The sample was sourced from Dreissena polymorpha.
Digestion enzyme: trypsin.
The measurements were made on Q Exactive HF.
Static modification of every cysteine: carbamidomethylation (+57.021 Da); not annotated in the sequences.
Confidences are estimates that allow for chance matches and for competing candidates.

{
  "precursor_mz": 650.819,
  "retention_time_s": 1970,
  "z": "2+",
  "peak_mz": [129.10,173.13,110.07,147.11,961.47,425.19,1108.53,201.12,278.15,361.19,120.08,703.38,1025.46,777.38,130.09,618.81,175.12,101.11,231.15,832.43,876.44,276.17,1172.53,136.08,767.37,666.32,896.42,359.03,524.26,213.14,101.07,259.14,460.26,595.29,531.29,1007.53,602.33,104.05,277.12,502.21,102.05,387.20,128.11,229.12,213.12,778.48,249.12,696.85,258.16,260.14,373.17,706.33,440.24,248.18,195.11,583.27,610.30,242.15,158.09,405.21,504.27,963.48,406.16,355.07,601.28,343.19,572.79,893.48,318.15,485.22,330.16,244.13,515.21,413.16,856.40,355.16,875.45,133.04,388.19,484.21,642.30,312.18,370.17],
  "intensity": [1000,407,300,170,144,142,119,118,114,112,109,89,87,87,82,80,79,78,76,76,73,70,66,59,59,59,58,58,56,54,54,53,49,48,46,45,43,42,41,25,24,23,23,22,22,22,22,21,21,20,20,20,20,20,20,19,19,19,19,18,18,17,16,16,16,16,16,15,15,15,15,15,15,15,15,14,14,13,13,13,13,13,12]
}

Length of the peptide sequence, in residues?
A total of 11 residues.

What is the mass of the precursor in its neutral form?
1299.623 Da, which is the difference m/z − 1.00728 multiplied by 2.

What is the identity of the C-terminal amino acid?
Lysine (K).

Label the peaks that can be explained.
147.11 is y1 | 278.15 is y2 | 425.19 is y3 | 524.26 is y4 | 595.29 is y5 | 767.37 is y7 | 896.42 is y8 | 1025.46 is y9 | 1172.53 is y10 | 276.17 is b2 | 405.21 is b3 | 777.38 is b7 | 876.44 is b8 | 129.10 is y1-H2O | 130.09 is y1-NH3 | 260.14 is y2-H2O | 361.19 is y3-CH4SO | 460.26 is y4-CH4SO | 531.29 is y5-CH4SO | 602.33 is y6-CH4SO | 703.38 is y7-CH4SO | 832.43 is y8-CH4SO | 961.47 is y9-CH4SO | 1108.53 is y10-CH4SO | 258.16 is b2-H2O | 259.14 is b2-NH3 | 387.20 is b3-H2O | 388.19 is b3-NH3 | 101.11 is a1 | 248.18 is a2 | 642.30 is parent-NH3++ | 242.15 is int AAV | 244.13 is int TAA | 318.15 is int AVM(ox) | 373.17 is int ETAA | 406.16 is int FEE | 102.05 is imm E | 104.05 is imm M | 120.08 is imm F

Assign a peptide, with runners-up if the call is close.
KFEETAAVM(ox)MK
Reliability: very high
Close rivals: -

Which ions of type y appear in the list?
y1, y2, y3, y4, y5, y7, y8, y9 and y10.